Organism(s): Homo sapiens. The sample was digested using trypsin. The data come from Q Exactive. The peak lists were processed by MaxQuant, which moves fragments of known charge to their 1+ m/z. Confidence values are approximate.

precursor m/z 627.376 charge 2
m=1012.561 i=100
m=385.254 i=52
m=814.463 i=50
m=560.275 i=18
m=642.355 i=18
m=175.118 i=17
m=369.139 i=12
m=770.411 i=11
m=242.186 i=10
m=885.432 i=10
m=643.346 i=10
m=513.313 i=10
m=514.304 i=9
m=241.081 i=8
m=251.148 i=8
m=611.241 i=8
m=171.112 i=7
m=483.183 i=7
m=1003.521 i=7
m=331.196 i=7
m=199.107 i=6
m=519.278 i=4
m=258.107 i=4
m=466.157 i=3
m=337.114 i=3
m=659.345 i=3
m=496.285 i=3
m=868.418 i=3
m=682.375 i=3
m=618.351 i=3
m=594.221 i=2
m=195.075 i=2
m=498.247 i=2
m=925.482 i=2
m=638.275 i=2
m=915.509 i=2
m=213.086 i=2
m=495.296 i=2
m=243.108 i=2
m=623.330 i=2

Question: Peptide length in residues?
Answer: 12 residues long.

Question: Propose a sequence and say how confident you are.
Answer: IKPTPVVSTPSK - 99%

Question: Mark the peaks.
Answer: 171.112 internal PT-CO; 199.107 internal PT; 242.186 b2; 331.196 y3; 519.278 y5; 618.351 y6; 814.463 y8; 915.509 y9; 1012.561 y10

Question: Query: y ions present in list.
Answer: y3, y5, y6, y8, y9 and y10.